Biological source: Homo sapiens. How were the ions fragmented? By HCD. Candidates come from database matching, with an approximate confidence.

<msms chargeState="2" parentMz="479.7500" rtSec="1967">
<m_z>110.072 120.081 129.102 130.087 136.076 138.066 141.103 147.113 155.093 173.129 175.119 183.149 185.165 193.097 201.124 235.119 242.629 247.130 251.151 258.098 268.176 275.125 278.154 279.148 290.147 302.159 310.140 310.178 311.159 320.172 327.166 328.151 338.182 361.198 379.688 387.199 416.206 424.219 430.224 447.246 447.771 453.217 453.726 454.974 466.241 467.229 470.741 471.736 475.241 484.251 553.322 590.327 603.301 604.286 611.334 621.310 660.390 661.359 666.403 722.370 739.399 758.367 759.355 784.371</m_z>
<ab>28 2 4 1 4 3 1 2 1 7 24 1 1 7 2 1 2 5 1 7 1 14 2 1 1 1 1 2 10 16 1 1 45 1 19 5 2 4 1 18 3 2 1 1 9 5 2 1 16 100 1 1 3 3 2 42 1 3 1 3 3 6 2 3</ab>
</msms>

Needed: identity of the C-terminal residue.
Arginine, symbol R.

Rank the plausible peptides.
SLHHPPDR (confidence 90%)

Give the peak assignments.
484.25  y4
338.18  b3
621.31  y5
110.07  imm H
175.12  y1
379.69  y6^2
447.25  a4
475.24  b4
320.17  b3-18
275.13  int HH
311.16  y5^2
466.24  y4-18
173.13  a2
758.37  y6
247.13  int HH-28
467.23  y4-17
387.20  y3
603.30  y5-18
784.37  b7
604.29  y5-17
470.74  parent-18^2
201.12  b2
242.63  y4^2
251.15  int LH
290.15  y2
235.12  int HP
310.14  int PPD

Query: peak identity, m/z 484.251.
The signal at m/z 484.251 corresponds to y4, namely the last 4 residues (PPDR), charge 1+.

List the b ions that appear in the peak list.
b2, b3, b4 and b7.

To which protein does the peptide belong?
Nuclear pore complex protein Nup98-Nup96 (NUP98, P52948), residues 1760 to 1767.